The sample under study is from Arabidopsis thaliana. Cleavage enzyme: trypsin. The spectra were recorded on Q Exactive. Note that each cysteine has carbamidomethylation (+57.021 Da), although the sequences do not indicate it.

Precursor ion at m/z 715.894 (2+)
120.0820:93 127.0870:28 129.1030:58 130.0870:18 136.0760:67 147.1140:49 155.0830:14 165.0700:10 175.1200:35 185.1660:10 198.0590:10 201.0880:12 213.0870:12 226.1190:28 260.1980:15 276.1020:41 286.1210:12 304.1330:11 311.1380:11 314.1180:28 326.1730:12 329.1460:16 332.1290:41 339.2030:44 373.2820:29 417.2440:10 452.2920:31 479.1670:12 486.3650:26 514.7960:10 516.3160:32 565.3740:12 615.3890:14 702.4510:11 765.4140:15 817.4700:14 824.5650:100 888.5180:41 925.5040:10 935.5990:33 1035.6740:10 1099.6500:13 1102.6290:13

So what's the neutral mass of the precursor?
By the relation M = (m/z − 1.00728) × 2, M is 1429.773 Da.

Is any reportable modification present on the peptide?
Yes, report acetylation on the N-terminus and oxidation on M4.

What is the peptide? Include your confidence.
[Acetyl]-ASMM[Oxidation]QPQIILLK - 99%

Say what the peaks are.
y1 (147.11), y2 (260.20), y3 (373.28), y4 (486.37), y7 (824.57), y9 (1099.65), b2 (201.09), b3 (332.13), b4 (479.17), y1-H2O (129.10), y1-NH3 (130.09), y8-NH3 (935.60), b3-H2O (314.12), a3 (304.13), PQI internal (339.20), PQII internal (452.29), PQIIL internal (565.37)

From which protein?
T-complex protein 1 subunit eta (CCT7, Q9SF16), residues 2 to 13.